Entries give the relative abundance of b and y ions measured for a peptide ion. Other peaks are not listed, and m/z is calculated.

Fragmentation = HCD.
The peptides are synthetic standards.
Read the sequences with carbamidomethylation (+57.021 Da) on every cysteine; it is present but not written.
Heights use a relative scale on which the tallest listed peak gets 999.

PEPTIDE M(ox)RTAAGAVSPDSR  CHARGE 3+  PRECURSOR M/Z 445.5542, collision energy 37
788.390  20 = y8
774.393  40 = b8
731.368  20 = y7
675.324  470 = b7
660.331  120 = y6
604.287  350 = b6
561.263  450 = y5
547.266  30 = b5
476.229  80 = b4
474.231  340 = y4
405.191  20 = b3
377.178  180 = y3
338.166  10 = b7++
304.144  10 = b2
302.647  30 = b6++
281.135  40 = y5++
274.136  20 = b5++
262.151  999 = y2
238.618  10 = b4++
237.619  270 = y4++
175.119  160 = y1

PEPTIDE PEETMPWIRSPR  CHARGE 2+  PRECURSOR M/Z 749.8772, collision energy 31
1324.635  40 = b11
1272.652  20 = y10
1227.583  70 = b10
1143.609  40 = y9
1140.551  90 = b9
1042.562  50 = y8
911.521  270 = y7
871.365  20 = b7
701.351  100 = y11++
636.830  999 = y10++
588.233  130 = b5
572.308  529 = y9++
521.784  100 = y8++
515.305  30 = y4
457.193  280 = b4
456.264  220 = y7++
359.204  170 = y3
356.145  280 = b3
272.172  130 = y2
227.103  330 = b2
175.119  200 = y1

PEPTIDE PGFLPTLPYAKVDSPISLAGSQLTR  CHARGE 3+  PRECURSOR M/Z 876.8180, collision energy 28
1903.028  25 = y18
1642.912  12 = y16
1571.875  37 = y15
1486.794  37 = b14
1443.780  123 = y14
1344.712  173 = y13
1266.197  49 = y24++
1237.686  25 = y23++
1229.685  197 = y12
1185.667  25 = b11
1164.152  86 = y22++
1142.653  222 = y11
1107.610  987 = y21++
1059.084  49 = y20++
1057.572  49 = b10
1045.600  62 = y10
1008.560  74 = y19++
986.535  62 = b9
952.018  444 = y18++
932.516  271 = y9
845.484  136 = y8
821.960  25 = y16++
786.441  49 = y15++
743.901  12 = b14++
732.400  271 = y7
726.419  185 = b7
700.385  62 = b13++
661.363  259 = y6
642.871  25 = b12++
615.346  37 = y12++
613.334  49 = b6
604.341  49 = y5
571.830  49 = y11++
517.309  25 = y4
512.287  25 = b5
415.234  382 = b4
389.251  25 = y3
302.150  999 = b3
276.167  25 = y2
175.119  49 = y1
155.081  222 = b2

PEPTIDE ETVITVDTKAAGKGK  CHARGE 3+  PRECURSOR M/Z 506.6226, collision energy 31
1075.611  30 = y11
974.563  30 = y10
875.495  80 = y9
760.468  40 = y8
694.909  20 = y14++
659.420  20 = y7
644.385  150 = y13++
594.851  480 = y12++
538.309  999 = y11++
531.325  110 = y6
487.785  210 = y10++
460.288  40 = y5
438.251  130 = y9++
389.251  30 = y4
380.737  110 = y8++
330.166  20 = b3
231.098  50 = b2
204.134  50 = y2
147.113  30 = y1

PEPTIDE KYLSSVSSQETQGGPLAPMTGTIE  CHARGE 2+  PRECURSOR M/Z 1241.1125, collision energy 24
1452.697  20 = b14
1395.675  10 = b13
1338.654  40 = b12
1271.630  10 = y13
1210.595  30 = b11
1167.586  40 = b23++
1143.571  60 = y12
1111.044  60 = b22++
1109.547  50 = b10
1086.550  30 = y11
1060.520  10 = b21++
1032.009  30 = b20++
1029.529  70 = y10
981.485  30 = b19++
980.505  40 = b9
867.439  40 = b17++
852.446  20 = b8
819.392  200 = y8
765.414  30 = b7
748.355  999 = y7
678.382  80 = b6
520.261  90 = y5
492.282  20 = b4
419.214  10 = y4
405.250  20 = b3
261.145  20 = y2

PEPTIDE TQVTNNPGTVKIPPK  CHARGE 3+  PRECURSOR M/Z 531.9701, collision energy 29
936.588  337 = y9
839.535  37 = y8
782.513  37 = y7
682.898  549 = y13++
681.466  75 = y6
633.364  362 = y12++
582.840  125 = y11++
582.397  87 = y5
525.819  100 = y10++
468.797  225 = y9++
454.302  87 = y4
430.230  75 = b4
341.218  999 = y3
329.182  125 = b3
244.166  250 = y2
230.114  999 = b2
171.113  37 = y3++
147.113  225 = y1

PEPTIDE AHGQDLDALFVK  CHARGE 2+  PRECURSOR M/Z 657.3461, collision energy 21
1167.579  100 = b11
1105.589  999 = y10
1068.511  150 = b10
1048.567  70 = y9
921.442  120 = b9
920.509  70 = y8
805.482  90 = y7
737.321  130 = b7
692.398  20 = y6
621.828  310 = y11++
577.371  140 = y5
534.759  30 = b10++
509.210  70 = b5
461.225  30 = b9++
394.183  80 = b4
393.250  60 = y3
266.125  70 = b3
246.181  70 = y2
209.103  799 = b2
147.113  80 = y1